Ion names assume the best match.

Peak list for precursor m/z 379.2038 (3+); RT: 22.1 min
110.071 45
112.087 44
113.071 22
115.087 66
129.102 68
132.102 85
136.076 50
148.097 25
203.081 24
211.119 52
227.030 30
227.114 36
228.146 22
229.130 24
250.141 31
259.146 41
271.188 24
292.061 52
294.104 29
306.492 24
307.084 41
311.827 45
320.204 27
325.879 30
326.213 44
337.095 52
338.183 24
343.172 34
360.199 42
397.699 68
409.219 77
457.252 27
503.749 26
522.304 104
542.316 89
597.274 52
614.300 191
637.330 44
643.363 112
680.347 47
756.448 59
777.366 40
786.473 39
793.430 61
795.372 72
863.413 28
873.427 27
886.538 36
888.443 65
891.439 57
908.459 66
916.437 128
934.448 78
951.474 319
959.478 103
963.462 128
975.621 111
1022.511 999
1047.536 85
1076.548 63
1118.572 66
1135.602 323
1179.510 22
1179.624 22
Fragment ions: 132.102 y1 +L, 522.304 y4 +YRA, 637.330 y5 +D, 793.430 y6 +R, 908.459 y7 +D, 228.146 b2 +AR, 343.172 b3 +D, 250.141 b4++ +R, 614.300 b5 +D, 777.366 b6 +Y, 891.439 y7-NH3, 1047.536 y8-NH3, 211.119 b2-NH3, 597.274 b5-NH3, 916.437 b7-NH3, 1135.602 precursor, 112.087 imm. R-NH3, 136.076 imm. Y
Call: ARDRDYRAL
Confidence in the match: 99%
Chemical formula: C47H78N18O15
Theoretical neutral mass: 1134.5894 Da
Precursor mass error: +0.1 ppm
Bonds covered: 6 of 8
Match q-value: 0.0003
Source protein: Vitamin K epoxide reductase complex subunit 1 (VKORC1, Q9BQB6)
Protein positions: 34-42
Organism: Homo sapiens
Observed mass: 1134.590 Da
Residues whose order the peaks leave open: A1-R2, R7-A8

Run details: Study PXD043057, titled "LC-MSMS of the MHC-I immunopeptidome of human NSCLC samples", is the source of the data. Species of origin: Homo sapiens. No protease was added before measurement. MS used: orbitrap.